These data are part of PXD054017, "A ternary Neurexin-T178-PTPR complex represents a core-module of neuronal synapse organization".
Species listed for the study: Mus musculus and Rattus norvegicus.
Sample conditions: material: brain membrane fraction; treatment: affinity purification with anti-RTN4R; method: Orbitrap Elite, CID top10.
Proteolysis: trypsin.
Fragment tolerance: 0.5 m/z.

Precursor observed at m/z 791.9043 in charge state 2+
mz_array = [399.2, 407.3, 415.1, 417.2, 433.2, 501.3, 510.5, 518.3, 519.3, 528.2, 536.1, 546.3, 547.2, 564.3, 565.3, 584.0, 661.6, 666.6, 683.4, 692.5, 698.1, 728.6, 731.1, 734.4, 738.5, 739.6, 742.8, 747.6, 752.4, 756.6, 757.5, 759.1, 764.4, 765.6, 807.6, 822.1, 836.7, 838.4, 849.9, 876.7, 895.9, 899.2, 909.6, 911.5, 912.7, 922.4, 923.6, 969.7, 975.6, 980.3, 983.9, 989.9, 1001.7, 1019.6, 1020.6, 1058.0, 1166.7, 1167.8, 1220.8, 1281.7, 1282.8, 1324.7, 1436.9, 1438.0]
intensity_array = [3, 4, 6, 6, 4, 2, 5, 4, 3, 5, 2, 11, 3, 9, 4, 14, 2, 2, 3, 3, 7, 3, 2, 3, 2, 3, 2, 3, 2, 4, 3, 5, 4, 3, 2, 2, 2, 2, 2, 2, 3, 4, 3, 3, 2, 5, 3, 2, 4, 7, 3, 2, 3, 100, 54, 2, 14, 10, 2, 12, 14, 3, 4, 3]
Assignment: TSIDFPDDTLAFIK [almost certain, 99%]
Molecular formula: C73H111N15O24
Calculated mass: 1581.7926 Da
Share of listed intensity explained: 59%
Backbone bonds with an ion: 6 of 13
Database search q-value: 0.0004
Protein: Semaphorin-6D (Sema6d, Q76KF0)
Measured neutral mass: 1581.794 Da
Residues whose order the peaks leave open: T1-I3, P6-D7, T9-A11, F12-K14
Explained peaks:
| m/z | ion |
|---|---|
| 407.3 | y3 |
| 692.5 | y6 |
| 807.6 | y7 |
| 1019.6 | y9 |
| 1166.7 | y10 |
| 584.0 | y10 2+ |
| 1281.7 | y11 |
| 417.2 | b4 |
| 564.3 | b5 |
| 399.2 | b4-H2O |
| 546.3 | b5-H2O |
| 547.2 | b5-H2O isotope |
| 565.3 | b5 isotope |
| 1020.6 | y9 isotope |
| 1167.8 | y10 isotope |